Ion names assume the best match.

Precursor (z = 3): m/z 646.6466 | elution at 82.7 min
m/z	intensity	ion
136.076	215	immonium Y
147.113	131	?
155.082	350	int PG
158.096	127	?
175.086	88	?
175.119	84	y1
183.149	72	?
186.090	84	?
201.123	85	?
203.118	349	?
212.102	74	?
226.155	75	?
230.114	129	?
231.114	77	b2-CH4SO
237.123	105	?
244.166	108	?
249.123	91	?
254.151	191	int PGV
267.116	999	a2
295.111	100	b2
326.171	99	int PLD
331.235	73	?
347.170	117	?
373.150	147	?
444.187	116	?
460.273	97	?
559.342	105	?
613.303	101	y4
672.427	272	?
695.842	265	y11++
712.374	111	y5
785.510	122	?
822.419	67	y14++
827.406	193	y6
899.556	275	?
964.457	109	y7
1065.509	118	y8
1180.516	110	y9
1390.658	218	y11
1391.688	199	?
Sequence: M[+15.9949]FPGVPLDTHDVFQYR
ID confidence: confident
Competing matches: none
Modifications: oxidation on M1 | Chemical formula: C89H128N22O25S | Calculated mass: 1936.9142 Da | Bonds covered: 9 of 15 | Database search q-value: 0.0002 | Stretches of unproven order: M1-F2, P3-V5, P6-L7, F13-Y15

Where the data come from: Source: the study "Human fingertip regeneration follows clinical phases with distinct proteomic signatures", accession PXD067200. The sample was prepared from Homo sapiens. Experimental condition: material: wound fluid; clinical group: fingertip amputation wound; treatment: silicone finger cap. The protease here was trypsin. For these measurements the instrument was Q Exactive HF.